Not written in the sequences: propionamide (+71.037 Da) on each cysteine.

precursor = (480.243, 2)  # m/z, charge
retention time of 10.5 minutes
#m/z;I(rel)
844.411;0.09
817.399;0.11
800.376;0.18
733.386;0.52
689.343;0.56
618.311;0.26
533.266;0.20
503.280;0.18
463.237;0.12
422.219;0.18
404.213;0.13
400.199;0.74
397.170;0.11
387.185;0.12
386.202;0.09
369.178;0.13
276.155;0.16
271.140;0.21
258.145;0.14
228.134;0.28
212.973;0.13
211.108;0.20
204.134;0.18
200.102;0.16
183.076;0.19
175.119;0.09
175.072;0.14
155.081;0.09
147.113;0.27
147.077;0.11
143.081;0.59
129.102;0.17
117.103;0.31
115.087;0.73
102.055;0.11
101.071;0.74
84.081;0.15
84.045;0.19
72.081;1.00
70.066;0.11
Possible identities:
1. AAQADVQEK (0.99)
Modified residues: none; Monoisotopic mass: 958.4720 Da; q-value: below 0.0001; Protein: FYVE and coiled-coil domain autophagy adaptor 1 (FYCO1, A0AAA9SH98); Position in protein: 1031-1039; Protein's organism: Bos taurus; Observed mass: 958.471 Da; Stretches of unproven order: none
Assignments:
ion	m/z
y1+	147.113
y2+	276.155
y3+	404.213
y4+	503.280
y5+	618.311
y6+	689.343
y7+	817.399
b2+	143.081
b3+	271.140
y1-H2O+	129.102
y2-H2O+	258.145
y3-H2O+	386.202
y3-NH3+	387.185
y7-NH3+	800.376
y7-H2O++	400.199
a2+	115.087
int(AQ)	200.102
int(VQ)	228.134
imm(V)	72.081
imm(E-H2O)	84.045
imm(K-NH3)	84.081
imm(Q)	101.071
imm(E)	102.055

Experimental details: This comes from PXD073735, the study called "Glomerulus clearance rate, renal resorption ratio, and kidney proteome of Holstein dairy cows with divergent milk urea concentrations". Origin (species): Bos taurus. Sample conditions: strain: German Holstein; material: kidney cortex and medulla; medium: total mixed ration, 15% crude protein. The peptides come from proteins digested with trypsin. Measured on Q Exactive HF.